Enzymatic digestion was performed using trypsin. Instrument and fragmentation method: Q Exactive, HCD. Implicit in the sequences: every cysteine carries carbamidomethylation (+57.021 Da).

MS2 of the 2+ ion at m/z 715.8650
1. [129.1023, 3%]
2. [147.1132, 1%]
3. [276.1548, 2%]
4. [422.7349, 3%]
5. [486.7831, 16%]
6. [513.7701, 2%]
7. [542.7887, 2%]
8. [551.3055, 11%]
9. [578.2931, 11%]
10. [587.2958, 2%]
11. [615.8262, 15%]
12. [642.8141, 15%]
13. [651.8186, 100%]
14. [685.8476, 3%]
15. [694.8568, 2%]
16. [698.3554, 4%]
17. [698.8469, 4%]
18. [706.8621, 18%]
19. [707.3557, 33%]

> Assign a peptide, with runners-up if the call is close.
1. AEEERRIAAEEK 99%

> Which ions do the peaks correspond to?
129.1023 is y1-H2O; 147.1132 is y1; 276.1548 is y2; 486.7831 is y8++; 513.7701 is b9++; 542.7887 is y9-NH3++; 551.3055 is y9++; 578.2931 is b10++; 615.8262 is y10++; 642.8141 is b11++; 706.8621 is parent-H2O++; 707.3557 is parent-NH3++

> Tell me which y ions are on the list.
y1, y2, y8, y9 and y10.

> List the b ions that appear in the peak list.
b9, b10 and b11.